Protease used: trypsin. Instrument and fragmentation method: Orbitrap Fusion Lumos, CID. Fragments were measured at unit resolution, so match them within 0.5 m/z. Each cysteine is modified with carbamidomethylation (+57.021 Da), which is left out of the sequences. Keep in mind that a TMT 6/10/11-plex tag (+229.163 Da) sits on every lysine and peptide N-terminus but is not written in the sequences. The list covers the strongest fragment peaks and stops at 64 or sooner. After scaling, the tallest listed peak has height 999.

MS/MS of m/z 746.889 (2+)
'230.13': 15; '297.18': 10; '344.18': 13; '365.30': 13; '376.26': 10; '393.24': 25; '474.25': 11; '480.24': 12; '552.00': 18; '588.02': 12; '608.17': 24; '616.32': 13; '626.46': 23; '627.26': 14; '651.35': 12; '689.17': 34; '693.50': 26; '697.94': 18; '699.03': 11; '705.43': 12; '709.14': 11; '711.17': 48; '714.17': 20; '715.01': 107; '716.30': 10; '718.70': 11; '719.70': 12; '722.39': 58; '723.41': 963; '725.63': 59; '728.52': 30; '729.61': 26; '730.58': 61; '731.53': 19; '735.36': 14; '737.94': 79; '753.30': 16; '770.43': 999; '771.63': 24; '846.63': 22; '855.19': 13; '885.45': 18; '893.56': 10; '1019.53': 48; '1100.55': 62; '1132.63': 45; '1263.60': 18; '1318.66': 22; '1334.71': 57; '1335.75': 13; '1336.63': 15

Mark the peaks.
y3 +IWR at 474.25; y6 +PAQ at 770.43; y9 +SQD at 1100.55; b1 +Y at 393.24; b4 +SQD at 723.41; b7 +PAQ at 1019.53; b8 +I at 1132.63; b9 +W at 1318.66; precursor-H2O++ at 737.94

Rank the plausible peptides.
* YSQDPAQIWR [0.99]

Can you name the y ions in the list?
y3, y6 and y9.

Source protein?
Succinate-semialdehyde dehydrogenase, mitochondrial (Aldh5a1, P51650), residues 459 to 468.

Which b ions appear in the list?
b1, b4, b7, b8 and b9.